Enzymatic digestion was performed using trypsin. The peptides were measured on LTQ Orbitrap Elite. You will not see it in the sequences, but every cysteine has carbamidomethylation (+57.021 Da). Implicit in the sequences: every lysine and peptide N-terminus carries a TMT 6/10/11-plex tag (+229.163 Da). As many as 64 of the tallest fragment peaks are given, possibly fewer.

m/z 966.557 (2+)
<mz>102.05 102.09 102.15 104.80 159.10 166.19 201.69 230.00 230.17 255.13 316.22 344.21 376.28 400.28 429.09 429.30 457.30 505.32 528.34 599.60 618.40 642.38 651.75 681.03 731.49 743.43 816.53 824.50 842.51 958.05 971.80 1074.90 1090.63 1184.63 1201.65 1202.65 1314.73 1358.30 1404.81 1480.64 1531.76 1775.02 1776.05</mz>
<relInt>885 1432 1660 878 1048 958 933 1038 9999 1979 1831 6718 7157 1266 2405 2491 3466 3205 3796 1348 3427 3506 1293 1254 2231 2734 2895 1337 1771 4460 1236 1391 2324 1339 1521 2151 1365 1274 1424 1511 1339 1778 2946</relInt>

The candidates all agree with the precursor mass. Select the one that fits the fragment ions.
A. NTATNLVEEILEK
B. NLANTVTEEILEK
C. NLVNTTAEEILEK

Pick B, NLANTVTEEILEK. Matching the b and y ions to the spectrum gives 7 for A, 13 for B and 8 for C.

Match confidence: secure, 99%
Identified fragments:
| m/z | ion |
|---|---|
| 102.05 | imm(E) |
| 230.17 | intact tag |
| 316.22 | a1 |
| 344.21 | b1 |
| 376.28 | y1 |
| 429.30 | a2 |
| 457.30 | b2 |
| 505.32 | y2 |
| 528.34 | b3 |
| 618.40 | y3 |
| 642.38 | b4 |
| 731.49 | y4 |
| 743.43 | b5 |
| 824.50 | b6-18 |
| 842.51 | b6 |
| 958.05 | p-17^2+ |
| 1090.63 | y7 |
| 1201.65 | b9 |
| 1202.65 | b9 isotope |
| 1314.73 | b10 |